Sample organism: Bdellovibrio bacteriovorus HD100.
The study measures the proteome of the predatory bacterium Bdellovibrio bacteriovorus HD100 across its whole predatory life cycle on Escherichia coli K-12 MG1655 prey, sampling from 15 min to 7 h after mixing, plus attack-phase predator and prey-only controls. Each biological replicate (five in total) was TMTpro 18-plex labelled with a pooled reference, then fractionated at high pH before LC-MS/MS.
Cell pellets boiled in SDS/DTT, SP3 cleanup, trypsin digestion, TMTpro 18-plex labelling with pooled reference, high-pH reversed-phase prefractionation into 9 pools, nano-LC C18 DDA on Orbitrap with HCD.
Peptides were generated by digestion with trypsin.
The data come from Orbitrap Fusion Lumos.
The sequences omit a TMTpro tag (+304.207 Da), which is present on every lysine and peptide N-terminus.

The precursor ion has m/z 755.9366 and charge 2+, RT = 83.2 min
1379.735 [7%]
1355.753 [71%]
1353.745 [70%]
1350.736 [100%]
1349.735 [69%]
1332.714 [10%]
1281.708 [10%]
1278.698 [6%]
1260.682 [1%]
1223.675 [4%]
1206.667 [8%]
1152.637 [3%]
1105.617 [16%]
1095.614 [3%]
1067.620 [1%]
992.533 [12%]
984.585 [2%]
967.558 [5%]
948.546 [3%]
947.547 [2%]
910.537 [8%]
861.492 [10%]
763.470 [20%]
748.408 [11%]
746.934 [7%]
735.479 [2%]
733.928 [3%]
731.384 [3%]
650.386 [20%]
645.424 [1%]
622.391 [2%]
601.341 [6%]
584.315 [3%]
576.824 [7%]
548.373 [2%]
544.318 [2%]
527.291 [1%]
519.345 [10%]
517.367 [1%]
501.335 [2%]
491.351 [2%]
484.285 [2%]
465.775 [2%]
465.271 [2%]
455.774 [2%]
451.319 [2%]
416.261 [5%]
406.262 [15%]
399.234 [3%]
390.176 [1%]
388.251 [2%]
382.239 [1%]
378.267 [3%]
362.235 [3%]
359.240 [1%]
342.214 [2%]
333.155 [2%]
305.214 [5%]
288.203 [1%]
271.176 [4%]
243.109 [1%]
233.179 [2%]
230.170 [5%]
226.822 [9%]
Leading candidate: TLMIFGQGALR (99%)
Mods: only the fixed ones
Chemical formula: C62[13C]7H116N16[15N]2O17S
Calculated mass: 1509.8662 Da
Precursor mass error: -5.0 ppm
Share of listed intensity explained: 32%
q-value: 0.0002
From protein: Acyl-coenzyme A dehydrogenase (Bd2174, Q6ML47)
Position in protein: 514-524
Peak labels: 243.109 = internal GQG | 271.176 = y2-NH3 | 288.203 = y2 | 305.214 = tag ion | 333.155 = internal FGQ | 342.214 = y3-NH3 | 359.240 = y3 | 378.267 = a1 | 390.176 = internal FGQG | 399.234 = y4-NH3 | 406.262 = b1 | 416.261 = y4 | 491.351 = a2 | 501.335 = b2-H2O | 519.345 = b2 | 527.291 = y5-NH3 | 544.318 = y5 | 584.315 = y6-NH3 | 601.341 = y6 | 622.391 = a3 | 650.386 = b3 | 731.384 = y7-NH3 | 735.479 = a4 | 746.934 = parent-H2O++ | 748.408 = y7 | 763.470 = b4 | 861.492 = y8 | 910.537 = b5 | 967.558 = b6 | 992.533 = y9 | 1067.620 = a7 | 1095.614 = b7 | 1105.617 = y10 | 1152.637 = b8 | 1223.675 = b9